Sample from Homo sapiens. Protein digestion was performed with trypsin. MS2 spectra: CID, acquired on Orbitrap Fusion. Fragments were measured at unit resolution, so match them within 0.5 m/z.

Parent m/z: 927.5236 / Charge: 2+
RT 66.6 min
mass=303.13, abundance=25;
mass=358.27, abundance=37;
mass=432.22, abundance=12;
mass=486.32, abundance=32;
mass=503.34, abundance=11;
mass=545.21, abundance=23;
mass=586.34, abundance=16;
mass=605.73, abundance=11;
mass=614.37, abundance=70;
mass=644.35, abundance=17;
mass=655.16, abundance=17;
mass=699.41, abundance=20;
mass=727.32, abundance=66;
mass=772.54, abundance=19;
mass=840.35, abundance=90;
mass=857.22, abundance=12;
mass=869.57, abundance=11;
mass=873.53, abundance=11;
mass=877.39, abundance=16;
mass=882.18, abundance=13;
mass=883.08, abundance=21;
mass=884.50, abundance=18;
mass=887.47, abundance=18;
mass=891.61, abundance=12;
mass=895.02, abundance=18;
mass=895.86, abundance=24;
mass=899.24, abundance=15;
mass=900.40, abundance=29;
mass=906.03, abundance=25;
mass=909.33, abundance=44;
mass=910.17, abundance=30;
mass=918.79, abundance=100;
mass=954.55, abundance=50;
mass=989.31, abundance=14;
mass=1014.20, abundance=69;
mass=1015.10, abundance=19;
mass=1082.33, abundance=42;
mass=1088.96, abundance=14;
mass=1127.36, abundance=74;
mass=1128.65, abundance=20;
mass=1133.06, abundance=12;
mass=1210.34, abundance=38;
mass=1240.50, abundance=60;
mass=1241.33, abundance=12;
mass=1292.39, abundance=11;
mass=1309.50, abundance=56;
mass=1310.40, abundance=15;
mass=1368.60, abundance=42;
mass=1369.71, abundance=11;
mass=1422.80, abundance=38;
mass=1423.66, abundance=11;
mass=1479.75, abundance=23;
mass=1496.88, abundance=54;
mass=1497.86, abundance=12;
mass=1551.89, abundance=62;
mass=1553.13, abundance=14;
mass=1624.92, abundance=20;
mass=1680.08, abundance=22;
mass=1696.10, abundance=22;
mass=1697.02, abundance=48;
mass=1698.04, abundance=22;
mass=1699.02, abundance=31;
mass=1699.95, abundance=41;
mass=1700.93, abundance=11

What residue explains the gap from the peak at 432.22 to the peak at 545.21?
The two peaks differ by 112.99; this matches leucine or isoleucine (L/I), residue mass 113.08.

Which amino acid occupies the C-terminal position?
Arginine [R].

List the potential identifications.
1) [TMT6plex]-QQQLLNQQVLEQR (0.99)

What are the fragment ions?
| m/z | ion |
|---|---|
| 918.79 | parent-H2O^2+ |
| 840.35 | b5 |
| 1127.36 | y9 |
| 614.37 | b3 |
| 1014.20 | y8 |
| 727.32 | b4 |
| 1551.89 | b11 |
| 1240.50 | y10 |
| 1309.50 | b9 |
| 1496.88 | y12 |
| 954.55 | b6 |
| 1082.33 | b7 |
| 1368.60 | y11 |
| 1210.34 | b8 |
| 1422.80 | b10 |
| 358.27 | b1 |
| 486.32 | b2 |
| 900.40 | y7 |
| 303.13 | y2 |
| 1479.75 | y12-NH3 |
| 545.21 | y4 |
| 699.41 | a4 |
| 1015.10 | y8 isotope |
| 772.54 | y6 |
| 644.35 | y5 |
| 586.34 | a3 |
| 1310.40 | b9 isotope |
| 1241.33 | y10 isotope |
| 432.22 | y3 |
| 1497.86 | y12 isotope |
| 1369.71 | y11 isotope |
| 1423.66 | b10 isotope |

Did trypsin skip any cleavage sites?
No, none.